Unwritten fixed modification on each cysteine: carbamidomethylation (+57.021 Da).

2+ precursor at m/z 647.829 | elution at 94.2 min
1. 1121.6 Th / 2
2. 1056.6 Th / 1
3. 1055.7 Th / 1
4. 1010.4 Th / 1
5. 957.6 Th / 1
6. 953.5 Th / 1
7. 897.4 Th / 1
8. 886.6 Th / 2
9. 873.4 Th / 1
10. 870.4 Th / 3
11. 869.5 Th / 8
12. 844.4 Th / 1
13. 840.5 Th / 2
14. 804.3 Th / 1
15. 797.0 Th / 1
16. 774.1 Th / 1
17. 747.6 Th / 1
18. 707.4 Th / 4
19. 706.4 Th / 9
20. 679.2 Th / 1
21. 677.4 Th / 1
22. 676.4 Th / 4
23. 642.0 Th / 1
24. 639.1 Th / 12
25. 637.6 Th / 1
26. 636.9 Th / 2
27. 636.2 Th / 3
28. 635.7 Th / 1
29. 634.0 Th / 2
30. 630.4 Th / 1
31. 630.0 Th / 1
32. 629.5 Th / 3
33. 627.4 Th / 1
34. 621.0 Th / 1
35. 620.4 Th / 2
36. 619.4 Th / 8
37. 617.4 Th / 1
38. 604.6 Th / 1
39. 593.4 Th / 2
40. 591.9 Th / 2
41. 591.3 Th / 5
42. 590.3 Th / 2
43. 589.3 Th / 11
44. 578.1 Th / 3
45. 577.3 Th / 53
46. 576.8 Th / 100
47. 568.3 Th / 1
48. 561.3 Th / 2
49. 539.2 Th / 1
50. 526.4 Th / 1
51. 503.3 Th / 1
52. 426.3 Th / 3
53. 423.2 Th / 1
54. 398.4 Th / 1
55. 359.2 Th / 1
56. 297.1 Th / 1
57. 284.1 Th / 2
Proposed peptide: AAPWYSPLAYR (high)
PTMs: none | Molecular formula: C63H87N15O15 | Theoretical neutral mass: 1293.6506 Da | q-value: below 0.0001 | Species: Prymnesium parvum
Annotated peaks: 426.3 b4, 576.8 y9²⁺, 589.3 b5, 590.3 b5+i, 619.4 y5, 620.4 y5+i, 639.1 precursor-H2O²⁺, 676.4 b6, 677.4 b6+i, 706.4 y6, 707.4 y6+i, 869.5 y7, 870.4 y7+i

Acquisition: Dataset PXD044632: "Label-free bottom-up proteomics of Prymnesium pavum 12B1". Species: Prymnesium parvum. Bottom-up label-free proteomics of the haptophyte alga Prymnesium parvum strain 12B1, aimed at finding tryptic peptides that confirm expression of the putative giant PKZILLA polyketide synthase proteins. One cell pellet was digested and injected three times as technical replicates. Lyophilized cells lysed in urea/SDS buffer, sonicated, reduced (DTT), alkylated (IAA), trypsin digested; nanoLC C18 (150 mm) 183-min gradient, Orbitrap Fusion positive mode, data-dependent HCD with ion-trap MS2. The sample: strain: 12B1; material: lyophilized cell pellet; extract: tryptic peptides (urea/SDS lysate). The protease used was trypsin. Spectra were acquired by CID fragmentation; the instrument was Orbitrap Fusion. Fragment tolerance: 0.5 m/z.